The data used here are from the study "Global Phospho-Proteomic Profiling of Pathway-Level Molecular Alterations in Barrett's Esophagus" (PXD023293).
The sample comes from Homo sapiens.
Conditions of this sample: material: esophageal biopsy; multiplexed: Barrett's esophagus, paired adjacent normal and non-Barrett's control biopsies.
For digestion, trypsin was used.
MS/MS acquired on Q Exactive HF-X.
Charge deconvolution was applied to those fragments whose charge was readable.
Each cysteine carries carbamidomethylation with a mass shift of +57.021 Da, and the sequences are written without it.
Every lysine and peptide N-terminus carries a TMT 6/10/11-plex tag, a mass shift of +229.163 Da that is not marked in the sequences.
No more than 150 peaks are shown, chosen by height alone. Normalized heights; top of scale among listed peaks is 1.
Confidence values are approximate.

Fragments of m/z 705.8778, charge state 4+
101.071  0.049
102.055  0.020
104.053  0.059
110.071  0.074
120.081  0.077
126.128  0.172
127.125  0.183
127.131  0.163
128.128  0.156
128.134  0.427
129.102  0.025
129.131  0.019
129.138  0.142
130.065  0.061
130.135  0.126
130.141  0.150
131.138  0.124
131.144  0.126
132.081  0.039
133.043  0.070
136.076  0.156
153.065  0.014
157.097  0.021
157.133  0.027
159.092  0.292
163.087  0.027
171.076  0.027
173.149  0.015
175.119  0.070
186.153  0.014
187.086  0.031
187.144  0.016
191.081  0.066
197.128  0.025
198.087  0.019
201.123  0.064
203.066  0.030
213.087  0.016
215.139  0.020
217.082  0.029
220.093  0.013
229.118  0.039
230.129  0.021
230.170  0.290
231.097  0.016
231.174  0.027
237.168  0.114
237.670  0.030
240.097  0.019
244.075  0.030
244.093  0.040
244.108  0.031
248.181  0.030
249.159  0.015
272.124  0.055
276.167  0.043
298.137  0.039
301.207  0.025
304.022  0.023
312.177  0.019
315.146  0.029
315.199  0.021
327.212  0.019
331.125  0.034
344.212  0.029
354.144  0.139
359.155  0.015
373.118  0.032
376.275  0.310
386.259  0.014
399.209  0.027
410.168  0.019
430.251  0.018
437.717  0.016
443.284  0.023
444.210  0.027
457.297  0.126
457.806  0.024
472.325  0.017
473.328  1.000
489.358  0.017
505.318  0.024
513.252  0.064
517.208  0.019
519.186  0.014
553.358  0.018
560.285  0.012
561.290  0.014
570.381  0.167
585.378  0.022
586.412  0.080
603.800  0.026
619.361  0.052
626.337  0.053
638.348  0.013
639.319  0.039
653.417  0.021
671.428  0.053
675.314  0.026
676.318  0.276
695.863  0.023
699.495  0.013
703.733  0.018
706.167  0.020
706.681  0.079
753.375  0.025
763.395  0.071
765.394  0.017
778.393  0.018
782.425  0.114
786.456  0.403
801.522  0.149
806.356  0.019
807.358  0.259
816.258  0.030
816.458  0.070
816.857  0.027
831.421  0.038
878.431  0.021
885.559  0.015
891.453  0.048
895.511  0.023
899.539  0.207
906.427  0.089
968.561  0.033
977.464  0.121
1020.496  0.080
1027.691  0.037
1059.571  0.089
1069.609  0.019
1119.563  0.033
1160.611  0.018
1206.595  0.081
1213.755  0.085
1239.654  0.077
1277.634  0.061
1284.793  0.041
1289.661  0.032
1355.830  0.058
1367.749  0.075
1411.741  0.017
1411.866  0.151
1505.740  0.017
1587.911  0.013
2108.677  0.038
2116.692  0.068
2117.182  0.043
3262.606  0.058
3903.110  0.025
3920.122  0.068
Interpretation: NLITDICTEQCTLSDQLLPK (99%)
Mods: only the fixed ones; Chemical formula: C115[13C]8H208N28[15N]2O40S2; Monoisotopic mass: 2819.4815 Da; Species: Homo sapiens; Residues whose order the peaks leave open: Q10-Q16
Peaks accounted for: immonium Q = 101.07, immonium E = 102.06, reporter ion = 126.13, reporter ion = 127.13, reporter ion = 127.13, reporter ion = 128.13, reporter ion = 128.13, reporter ion = 129.13, reporter ion = 129.14, reporter ion = 130.14, reporter ion = 130.14, reporter ion = 131.14, reporter ion = 131.14, immonium C(cam) = 133.04, tag ion = 230.17, tag ion iso1 = 231.17, y2^2+ = 237.17, y2^2+ iso1 = 237.67, internal-SDQ = 331.13, b1 = 344.21, internal-TEQ = 359.16, y1 = 376.28, internal-LSDQ = 444.21, b2 = 457.30, y2 = 473.33, internal-CTEQ = 519.19, b3-NH3 = 553.36, b3 = 570.38, y3 = 586.41, b4-H2O = 653.42, b4 = 671.43, y4 = 699.50, b5 = 786.46, b6 = 899.54, b7 = 1059.57, b8 = 1160.61, b9 = 1289.66